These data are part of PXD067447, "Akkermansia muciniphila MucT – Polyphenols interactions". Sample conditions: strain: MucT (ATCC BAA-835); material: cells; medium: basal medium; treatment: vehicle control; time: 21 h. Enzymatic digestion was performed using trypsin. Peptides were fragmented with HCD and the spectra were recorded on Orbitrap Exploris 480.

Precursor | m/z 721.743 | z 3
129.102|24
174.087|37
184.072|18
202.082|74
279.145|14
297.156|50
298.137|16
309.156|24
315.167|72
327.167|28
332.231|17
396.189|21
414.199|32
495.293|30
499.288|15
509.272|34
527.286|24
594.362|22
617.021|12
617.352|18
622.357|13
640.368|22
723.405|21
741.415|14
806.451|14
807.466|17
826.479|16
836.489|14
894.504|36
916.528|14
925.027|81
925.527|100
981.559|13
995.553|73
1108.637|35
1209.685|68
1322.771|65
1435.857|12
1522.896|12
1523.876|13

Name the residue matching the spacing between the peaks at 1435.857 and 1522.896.
The spacing of 87.039 matches serine (S), whose residue mass is 87.032.

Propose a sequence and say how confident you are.
NSLPTQSILTITSNVVYGKK
Assignment confidence: near certain
Other contenders: none

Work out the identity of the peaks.
y1-H2O (129.102) | a2 (174.087) | b2-H2O (184.072) | b2 (202.082) | b3-H2O (297.156) | b3-NH3 (298.137) | internal-PTQ-H2O (309.156) | b3 (315.167) | internal-PTQ (327.167) | y3 (332.231) | internal-PTQS (414.199) | y4 (495.293) | internal-PTQSI (527.286) | y5 (594.362) | y17 3+ (617.021) | y17 3+ M+1 (617.352) | internal-PTQSIL (640.368) | y7 (807.466) | y8 (894.504) | y17 2+ (925.027) | y17 2+ M+1 (925.527) | y18 2+ (981.559) | y9 (995.553) | y10 (1108.637) | y11 (1209.685) | y12 (1322.771) | y13 (1435.857) | y14 (1522.896)